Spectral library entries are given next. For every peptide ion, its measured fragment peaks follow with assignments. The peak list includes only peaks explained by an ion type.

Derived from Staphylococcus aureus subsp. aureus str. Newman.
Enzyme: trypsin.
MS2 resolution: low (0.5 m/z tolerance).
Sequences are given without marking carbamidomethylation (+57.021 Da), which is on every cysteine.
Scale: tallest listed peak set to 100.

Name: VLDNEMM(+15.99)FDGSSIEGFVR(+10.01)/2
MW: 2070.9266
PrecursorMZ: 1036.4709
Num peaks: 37
431.31 7 y3
488.34 62 y4
489.26 8 y4+i
599.41 9 y5-18
617.42 76 y5
618.43 16 y5+i
685.42 20 b6-17
702.38 14 b6
730.46 16 y6
817.48 63 y7
818.57 18 y7+i
832.46 14 b7-17
849.52 13 b7
904.60 24 y8
905.51 12 y8+i
961.70 100 y9
962.62 50 y9+i
1076.58 97 y10
1077.70 35 y10+i
1111.51 33 b9
1112.67 12 b9+i
1223.75 94 y11
1224.72 56 y11+i
1238.49 14 b11-17
1255.63 14 b11
1370.75 48 y12
1371.82 42 y12+i
1437.71 11 b13-18
1438.86 11 b13-18+i
1455.73 10 b13
1501.85 47 y13
1502.78 27 y13+i
1566.67 9 b14-18
1567.75 12 b14-17
1771.90 10 b16-17
1859.78 7 y16
1887.89 11 b17
Reliability: 98%

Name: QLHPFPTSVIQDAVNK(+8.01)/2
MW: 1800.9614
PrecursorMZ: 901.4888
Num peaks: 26
361.24 9 b3-18
368.15 6 y3
379.30 13 b3
439.33 14 y4
554.39 9 y5
590.44 6 y11^2
605.41 10 b5-18
606.41 22 b5-17
712.49 14 y13^2
771.95 58 y14-18^2
780.97 86 y14^2
795.76 10 y7
824.59 12 b15^2
892.40 50 p-18^2
989.61 4 b9-18
1082.68 6 y10
1179.74 51 y11
1231.66 6 b11-17
1326.86 10 y12
1345.80 10 b12-18
1346.88 17 b12-17
1347.86 3 b12-17+i
1423.98 100 y13
1516.00 12 b14-18
1516.89 13 b14-17
1561.10 3 y14
Reliability: 99%

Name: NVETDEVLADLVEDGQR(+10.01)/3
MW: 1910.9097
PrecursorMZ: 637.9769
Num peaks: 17
186.14 3 a2
214.05 2 b2
325.26 7 b3-18
370.20 9 y3
600.37 27 b11^2
614.31 100 y5
713.40 69 y6
787.45 40 b7
840.94 29 y15-18^2
849.83 47 y15^2
900.52 31 b8
941.48 17 y8
971.63 7 b9
1012.64 5 y9
1086.52 52 b10
1199.76 11 b11
1298.80 3 b12
Reliability: 99%

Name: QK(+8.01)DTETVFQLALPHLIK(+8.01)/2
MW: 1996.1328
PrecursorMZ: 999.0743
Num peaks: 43
363.20 5 b3-17
381.39 5 y3
592.52 5 b5-18
597.59 6 y5-18
615.51 100 y5
616.51 19 y5+i
728.61 55 y6
729.60 17 y6+i
792.47 24 b7-18
799.61 38 y7
800.60 25 y7+i
809.72 20 y14^2
865.80 15 b15^2
990.36 36 p-18^2
1040.86 29 y9
1041.78 10 y9+i
1067.75 7 b9-18
1068.74 7 b9-17
1085.79 11 b9
1169.88 5 y10-18
1181.77 15 b10-17
1187.87 72 y10
1188.89 49 y10+i
1198.70 16 b10
1251.75 9 b11-18
1252.75 31 b11-17
1253.84 13 b11-17+i
1269.83 14 b11
1270.78 11 b11+i
1287.10 13 y11
1288.06 8 y11+i
1365.81 45 b12-17
1366.93 25 b12-17+i
1382.84 21 b12
1383.81 23 b12+i
1387.98 13 y12
1462.88 3 b13-17
1517.12 6 y13
1518.12 4 y13+i
1599.91 15 b14-17
1600.87 6 b14-17+i
1733.18 13 y15
1734.10 9 y15+i
Reliability: 99%

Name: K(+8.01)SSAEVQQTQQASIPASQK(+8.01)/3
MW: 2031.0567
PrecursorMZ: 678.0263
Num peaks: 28
382.31 2 b4
433.79 2 b8^2
460.36 7 y9-18^2
475.37 4 b9-18^2
524.40 6 y10-18^2
538.41 79 y5
539.41 16 y5+i
548.53 8 b10^2
610.35 20 b6
612.43 27 b11^2
639.11 21 b12-18^2 or y12-18^2
647.98 32 y12^2 or b12^2
651.49 14 y6
703.14 12 y13-18^2
738.70 100 y7
739.54 19 y7+i
747.90 22 b14^2
792.54 3 y8-17
809.56 30 y8
810.68 4 y8+i
832.28 3 b16^2
866.54 9 b8
867.56 4 b8+i
930.52 3 b18-18^2
937.64 27 y9
967.70 9 b9
1065.77 4 y10
1066.86 1 y10+i
Reliability: 99%